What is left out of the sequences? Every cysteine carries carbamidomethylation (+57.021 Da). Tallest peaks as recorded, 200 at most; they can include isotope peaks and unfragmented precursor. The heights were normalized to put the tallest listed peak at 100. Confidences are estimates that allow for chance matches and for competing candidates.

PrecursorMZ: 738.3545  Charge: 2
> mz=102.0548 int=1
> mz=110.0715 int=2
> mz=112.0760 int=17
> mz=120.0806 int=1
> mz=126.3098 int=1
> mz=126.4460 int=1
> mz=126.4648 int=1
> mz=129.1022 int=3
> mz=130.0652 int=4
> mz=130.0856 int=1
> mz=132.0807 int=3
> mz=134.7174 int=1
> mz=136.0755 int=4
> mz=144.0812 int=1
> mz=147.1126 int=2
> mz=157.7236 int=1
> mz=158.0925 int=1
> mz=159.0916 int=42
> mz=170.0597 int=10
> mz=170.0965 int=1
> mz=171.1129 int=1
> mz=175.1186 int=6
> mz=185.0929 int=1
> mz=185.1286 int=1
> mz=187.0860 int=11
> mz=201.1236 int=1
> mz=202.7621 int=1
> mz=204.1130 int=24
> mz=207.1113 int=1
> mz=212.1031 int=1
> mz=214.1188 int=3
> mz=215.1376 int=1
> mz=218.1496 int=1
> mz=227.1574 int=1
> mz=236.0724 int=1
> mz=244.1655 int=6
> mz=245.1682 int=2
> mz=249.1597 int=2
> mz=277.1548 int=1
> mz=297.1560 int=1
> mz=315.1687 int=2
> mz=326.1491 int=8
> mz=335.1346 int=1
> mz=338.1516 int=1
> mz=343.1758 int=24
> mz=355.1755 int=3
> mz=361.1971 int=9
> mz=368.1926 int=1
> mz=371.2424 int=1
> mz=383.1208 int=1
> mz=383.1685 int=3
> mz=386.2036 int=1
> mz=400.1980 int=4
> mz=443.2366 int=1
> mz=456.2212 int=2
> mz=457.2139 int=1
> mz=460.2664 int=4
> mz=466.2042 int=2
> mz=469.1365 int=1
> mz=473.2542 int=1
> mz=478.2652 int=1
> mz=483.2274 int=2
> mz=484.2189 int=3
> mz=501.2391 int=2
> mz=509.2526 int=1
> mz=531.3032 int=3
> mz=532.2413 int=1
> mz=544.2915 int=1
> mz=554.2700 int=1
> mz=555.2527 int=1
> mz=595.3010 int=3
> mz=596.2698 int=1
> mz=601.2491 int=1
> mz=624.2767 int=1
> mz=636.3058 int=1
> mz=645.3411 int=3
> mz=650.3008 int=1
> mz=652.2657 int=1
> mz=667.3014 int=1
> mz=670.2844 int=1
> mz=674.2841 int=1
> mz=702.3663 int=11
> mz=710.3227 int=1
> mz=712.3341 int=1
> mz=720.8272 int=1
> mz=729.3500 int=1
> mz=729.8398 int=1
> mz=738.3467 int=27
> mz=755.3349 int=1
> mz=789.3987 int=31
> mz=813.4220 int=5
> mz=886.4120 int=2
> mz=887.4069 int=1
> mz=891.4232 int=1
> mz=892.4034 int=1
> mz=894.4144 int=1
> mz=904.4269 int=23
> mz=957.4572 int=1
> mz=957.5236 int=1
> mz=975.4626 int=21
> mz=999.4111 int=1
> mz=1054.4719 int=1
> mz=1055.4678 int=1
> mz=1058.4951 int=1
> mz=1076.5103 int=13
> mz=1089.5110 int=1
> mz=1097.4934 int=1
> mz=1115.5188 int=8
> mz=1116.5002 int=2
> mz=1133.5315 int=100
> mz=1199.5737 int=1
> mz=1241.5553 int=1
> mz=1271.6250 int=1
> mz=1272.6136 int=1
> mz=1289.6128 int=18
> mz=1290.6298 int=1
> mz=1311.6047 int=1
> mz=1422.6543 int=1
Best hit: WK[Formyl]GTADSGNAVWR - 90%
Modified residues: formylation on K2
Chemical formula: C65H94N20O20
Theoretical neutral mass: 1474.6953 Da
Share of listed intensity explained: 67%
Bond coverage: 12 of 12
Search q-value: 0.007
From protein: CENP-V/GFA domain-containing protein (SMACR_06573, A0A8S8ZSD7)
Position in protein: 61-73
Observed mass: 1474.694 Da
Residues whose order the peaks leave open: none
Ion assignments: 158.09 y1-NH3 | 159.09 immonium W | 171.11 int AV | 175.12 y1 | 214.12 int K[Formyl]G | 326.15 b2-NH3 | 343.18 b2 | 361.20 y2 | 383.17 b3-NH3 | 386.20 int K[Formyl]GTA | 400.20 b3 | 443.24 y3-NH3 | 460.27 y3 | 484.22 b4-NH3 | 531.30 y4 | 554.27 b5-H2O | 555.25 b5-NH3 | 636.31 y12-H2O^2 | 645.34 y5 | 670.28 b6-NH3 | 702.37 y6 | 729.35 precursor-H2O^2 | 729.84 precursor-NH3^2 | 789.40 y7 | 886.41 y8-H2O | 904.43 y8 | 957.46 y9-H2O | 975.46 y9 | 999.41 b10-NH3 | 1058.50 y10-H2O | 1076.51 y10 | 1097.49 b11-H2O | 1115.52 b11 | 1116.50 y11-NH3 | 1133.53 y11 | 1289.61 y12

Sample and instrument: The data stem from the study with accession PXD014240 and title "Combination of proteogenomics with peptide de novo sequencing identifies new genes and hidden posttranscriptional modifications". Derived from Sordaria macrospora. Experimental condition: strain: R19027 (wild type); genotype: wild type; genome: PRJNA391581; material: mycelium; time: 7 days; medium: BMM liquid medium; method: trypsin digestion, pH 8. Proteins were digested with trypsin.